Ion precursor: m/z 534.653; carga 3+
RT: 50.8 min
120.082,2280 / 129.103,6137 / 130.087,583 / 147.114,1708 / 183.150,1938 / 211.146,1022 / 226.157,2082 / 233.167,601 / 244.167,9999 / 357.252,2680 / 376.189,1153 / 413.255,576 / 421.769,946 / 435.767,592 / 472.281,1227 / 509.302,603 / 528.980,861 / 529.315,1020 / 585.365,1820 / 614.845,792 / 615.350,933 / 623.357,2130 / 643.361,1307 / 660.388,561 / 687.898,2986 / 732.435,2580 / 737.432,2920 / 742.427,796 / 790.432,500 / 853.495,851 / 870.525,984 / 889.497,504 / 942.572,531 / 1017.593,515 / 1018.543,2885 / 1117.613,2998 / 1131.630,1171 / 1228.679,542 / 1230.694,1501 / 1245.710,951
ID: KVFREPLFLDLPK (high)
Molecular formula: C78H124N18O18 | Organism: Homo sapiens | Measured neutral mass: 1600.937 Da | Order taken from the database: F3-E5, P6-L7
Labelled peaks: y1 +K = 147.114, y2 +P = 244.167, y3 +L = 357.252, y4 +D = 472.281, y5 +L = 585.365, y6 +F = 732.435, y8 +PL = 942.572, y11^2 +FRE = 687.898, y12^2 +V = 737.432, b5 = 660.388, b7 +PL = 870.525, b7^2 = 435.767, b8 +F = 1017.593, b8^2 = 509.302, b10 +LD = 1245.710, b10^2 = 623.357, y1-18 = 129.103, y1-17 = 130.087, y2-18 = 226.157, b2-17 = 211.146, b5-17 = 643.361, b7-17 = 853.495, b10-17 = 1228.679, b10-17^2 = 614.845, precursor-17^3 = 528.980, int FLD = 376.189, imm. F = 120.082, precursor-17^3 isotope = 529.315, b10-17^2 isotope = 615.350

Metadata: The material is from Homo sapiens. Fragmented using HCD.